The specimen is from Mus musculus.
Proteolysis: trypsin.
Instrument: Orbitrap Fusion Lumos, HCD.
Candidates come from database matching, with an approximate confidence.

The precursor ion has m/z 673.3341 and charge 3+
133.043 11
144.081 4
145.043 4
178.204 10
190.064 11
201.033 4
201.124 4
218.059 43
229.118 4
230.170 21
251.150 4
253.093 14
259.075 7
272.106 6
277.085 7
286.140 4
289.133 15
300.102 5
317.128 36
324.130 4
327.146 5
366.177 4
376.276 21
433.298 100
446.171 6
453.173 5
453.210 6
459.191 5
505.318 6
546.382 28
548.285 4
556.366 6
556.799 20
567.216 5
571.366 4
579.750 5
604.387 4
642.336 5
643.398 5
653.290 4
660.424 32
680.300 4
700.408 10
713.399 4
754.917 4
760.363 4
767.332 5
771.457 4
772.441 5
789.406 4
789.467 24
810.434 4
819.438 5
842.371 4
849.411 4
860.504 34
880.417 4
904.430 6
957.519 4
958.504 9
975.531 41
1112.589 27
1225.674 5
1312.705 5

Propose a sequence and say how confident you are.
C(+57.02)GVEM(+15.99)LSLHDAENIGK(+229.16), probability 99%

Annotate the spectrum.
133.043 a_1 | 190.064 a_2 | 201.124 int LS | 218.059 b_2 | 229.118 int VE | 230.170 tag ion | 251.150 int LH | 253.093 int HD | 259.075 int EM(+15.99)-H2O | 277.085 int EM(+15.99) | 286.140 int GVE | 289.133 a_3 | 317.128 b_3 | 324.130 int HDA | 366.177 int LHD | 376.276 y_1 | 433.298 y_2 | 446.171 b_4 | 453.173 int HDAE | 453.210 int SLHD | 546.382 y_3 | 548.285 y_8-NH3^2 | 556.799 y_8^2 | 579.750 b_10^2 | 643.398 y_4-NH3 | 660.424 y_4 | 713.399 y_11^2 | 771.457 y_5-H2O | 772.441 y_5-NH3 | 789.467 y_5 | 860.504 y_6 | 957.519 y_7-H2O | 958.504 y_7-NH3 | 975.531 y_7 | 1112.589 y_8 | 1225.674 y_9 | 1312.705 y_10